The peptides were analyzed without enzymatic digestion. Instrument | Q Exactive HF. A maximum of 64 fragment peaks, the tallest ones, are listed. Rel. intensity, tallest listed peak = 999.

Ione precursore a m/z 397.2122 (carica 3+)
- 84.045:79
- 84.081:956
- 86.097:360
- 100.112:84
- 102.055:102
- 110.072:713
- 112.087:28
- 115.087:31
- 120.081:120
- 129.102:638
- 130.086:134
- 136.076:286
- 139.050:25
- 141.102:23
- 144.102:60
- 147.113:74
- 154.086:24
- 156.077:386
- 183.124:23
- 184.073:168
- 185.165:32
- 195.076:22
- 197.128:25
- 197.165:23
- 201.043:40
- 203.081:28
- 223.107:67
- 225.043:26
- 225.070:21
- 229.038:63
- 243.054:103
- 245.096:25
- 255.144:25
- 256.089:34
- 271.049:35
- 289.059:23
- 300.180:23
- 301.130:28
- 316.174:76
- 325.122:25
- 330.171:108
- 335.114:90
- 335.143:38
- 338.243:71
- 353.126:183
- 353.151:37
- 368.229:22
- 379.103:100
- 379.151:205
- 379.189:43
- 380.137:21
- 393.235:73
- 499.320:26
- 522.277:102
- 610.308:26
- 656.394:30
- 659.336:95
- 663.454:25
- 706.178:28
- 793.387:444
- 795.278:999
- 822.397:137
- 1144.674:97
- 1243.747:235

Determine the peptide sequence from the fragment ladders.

The precursor's neutral mass is 1188.615 Da, given m/z 397.2122 and charge 3+.

From the C-terminus, the y series, with water plus one proton (19.018) as its origin:
y1 156.077: +137.059 = H
y2 255.144: +99.067 = V
y3 368.229: +113.085 = L/I
Between the last y ion and the whole peptide (MH+): 821.39 = a gap that this step does not resolve

b ladder as read from the N-terminus, with a proton (1.007) as the base:
b 393.235: +392.228 = a gap that this step does not resolve
b 522.277: +129.042 = E
b 659.336: +137.059 = H
b 822.397: +163.061 = Y
Last b -> MH+ - H2O (whole peptide): 349.21 = a gap that this step does not resolve

Combined: <gap 392.228>EHYLVH. These steps give only the mass of each gap. I and L are not distinguished.

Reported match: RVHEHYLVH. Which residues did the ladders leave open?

RVH weighs 392.228, for the gap of 392.228.
Total: 1188.615 Da calculated, 1188.615 Da from the precursor.

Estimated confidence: near certain
Matched peaks:
- 84.045: imm E-H2O
- 86.097: imm L/I
- 102.055: imm E
- 110.072: imm H
- 112.087: imm R-NH3
- 136.076: imm Y
- 156.077: y1
- 255.144: y2
- 330.171: b5^2+
- 368.229: y3
- 393.235: b3
- 522.277: b4
- 659.336: b5
- 822.397: b6